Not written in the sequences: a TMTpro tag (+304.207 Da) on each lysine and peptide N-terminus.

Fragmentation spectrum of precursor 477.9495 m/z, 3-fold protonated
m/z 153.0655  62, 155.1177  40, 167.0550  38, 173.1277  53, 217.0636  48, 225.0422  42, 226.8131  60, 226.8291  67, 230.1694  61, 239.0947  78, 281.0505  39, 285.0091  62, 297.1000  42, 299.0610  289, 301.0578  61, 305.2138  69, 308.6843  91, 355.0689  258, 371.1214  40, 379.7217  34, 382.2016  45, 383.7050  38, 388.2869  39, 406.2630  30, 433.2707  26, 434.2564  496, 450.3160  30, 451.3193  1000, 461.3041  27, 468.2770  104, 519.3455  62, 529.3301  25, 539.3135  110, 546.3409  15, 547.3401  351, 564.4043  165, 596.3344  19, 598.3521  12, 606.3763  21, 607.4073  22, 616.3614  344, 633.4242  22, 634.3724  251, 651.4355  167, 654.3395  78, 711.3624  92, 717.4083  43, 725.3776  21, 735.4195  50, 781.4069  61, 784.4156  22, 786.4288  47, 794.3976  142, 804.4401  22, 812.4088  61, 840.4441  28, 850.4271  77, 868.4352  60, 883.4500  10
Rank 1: EISM(ox)SIK
Probability: 99%
Lower-ranked matches: none
Elemental formula: C50[13C]14H112N10[15N]4O19S
Error: -2.3 ppm
Backbone bonds with an ion: 6 of 6
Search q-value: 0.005
Order not shown by the fragments: none
Fragment assignments:
305.21  whole tag
406.26  a(1)
434.26  b(1)
451.32  y(1)
519.35  a(2)
529.33  b(2)-H2O
547.34  b(2)
564.40  y(2)
606.38  a(3)
616.36  b(3)-H2O
633.42  y(3)-H2O
634.37  b(3)
651.44  y(3)
717.41  b(4)-CH4SO
781.41  b(4)
804.44  b(5)-CH4SO
840.44  a(5)
850.43  b(5)-H2O
868.44  b(5)

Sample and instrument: Enzymatic digestion was performed using trypsin. The mass spectrometer used for acquisition was Orbitrap Fusion Lumos.